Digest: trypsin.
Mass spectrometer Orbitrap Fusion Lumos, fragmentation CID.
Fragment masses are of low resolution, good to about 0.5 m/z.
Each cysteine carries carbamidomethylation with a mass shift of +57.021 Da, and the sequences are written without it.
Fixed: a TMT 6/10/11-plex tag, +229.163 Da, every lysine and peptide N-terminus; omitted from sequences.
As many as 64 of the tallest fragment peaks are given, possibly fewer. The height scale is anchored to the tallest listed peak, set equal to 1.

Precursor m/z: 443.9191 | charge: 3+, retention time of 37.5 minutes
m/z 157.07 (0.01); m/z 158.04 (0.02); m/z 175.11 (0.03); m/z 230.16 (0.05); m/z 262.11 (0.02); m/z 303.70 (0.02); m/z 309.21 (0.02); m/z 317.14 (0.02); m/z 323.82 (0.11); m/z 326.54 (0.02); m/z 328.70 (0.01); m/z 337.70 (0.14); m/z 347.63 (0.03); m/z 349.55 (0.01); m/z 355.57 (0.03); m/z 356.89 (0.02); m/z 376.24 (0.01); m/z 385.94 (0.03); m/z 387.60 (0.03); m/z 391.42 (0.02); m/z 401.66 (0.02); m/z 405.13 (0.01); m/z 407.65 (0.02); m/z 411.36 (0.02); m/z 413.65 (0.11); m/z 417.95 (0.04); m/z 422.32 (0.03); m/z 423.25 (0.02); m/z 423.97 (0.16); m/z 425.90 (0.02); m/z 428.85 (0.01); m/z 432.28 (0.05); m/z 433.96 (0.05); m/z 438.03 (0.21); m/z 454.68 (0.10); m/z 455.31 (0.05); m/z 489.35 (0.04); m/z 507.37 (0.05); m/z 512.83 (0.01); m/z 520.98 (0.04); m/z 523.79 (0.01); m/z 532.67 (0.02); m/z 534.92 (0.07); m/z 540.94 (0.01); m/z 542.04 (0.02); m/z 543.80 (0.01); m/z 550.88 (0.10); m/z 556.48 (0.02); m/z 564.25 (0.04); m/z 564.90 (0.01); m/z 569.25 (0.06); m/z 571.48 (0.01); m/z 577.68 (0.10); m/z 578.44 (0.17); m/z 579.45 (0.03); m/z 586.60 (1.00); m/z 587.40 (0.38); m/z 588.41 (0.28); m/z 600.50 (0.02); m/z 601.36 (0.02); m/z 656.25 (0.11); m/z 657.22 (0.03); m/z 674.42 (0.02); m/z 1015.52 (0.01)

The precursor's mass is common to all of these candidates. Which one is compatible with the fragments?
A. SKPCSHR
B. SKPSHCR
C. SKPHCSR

Option C: SKPHCSR. Number of matched b and y ions: 10 for A, 9 for B and 13 for C.

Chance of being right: 99%
Fragment assignments: 175.11 = y(1)+, 317.14 = b(1)+, 337.70 = b(2)++, 422.32 = y(3)+, 438.03 = p-H2O+++, 454.68 = b(4)++, 507.37 = y(6)++, 534.92 = b(5)++, 578.44 = b(6)++, 656.25 = y(5)+, 657.22 = y(5)+ isotope